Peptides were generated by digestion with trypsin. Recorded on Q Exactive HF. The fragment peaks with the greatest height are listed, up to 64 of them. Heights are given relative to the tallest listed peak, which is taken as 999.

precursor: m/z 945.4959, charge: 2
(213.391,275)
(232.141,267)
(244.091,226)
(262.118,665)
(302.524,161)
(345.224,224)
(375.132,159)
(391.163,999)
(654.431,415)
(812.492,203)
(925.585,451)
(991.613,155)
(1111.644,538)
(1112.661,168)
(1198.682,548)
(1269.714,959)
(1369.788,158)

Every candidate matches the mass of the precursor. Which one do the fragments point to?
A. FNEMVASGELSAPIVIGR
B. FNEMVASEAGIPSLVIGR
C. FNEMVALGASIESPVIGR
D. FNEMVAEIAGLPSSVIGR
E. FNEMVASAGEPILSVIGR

A

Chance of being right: 0.99
Assignments: 232.141 = y2 | 244.091 = internal-NE | 262.118 = b2 | 345.224 = y3 | 375.132 = internal-NEM | 391.163 = b3 | 654.431 = y6 | 812.492 = y8 | 925.585 = y9 | 1111.644 = y11 | 1198.682 = y12 | 1269.714 = y13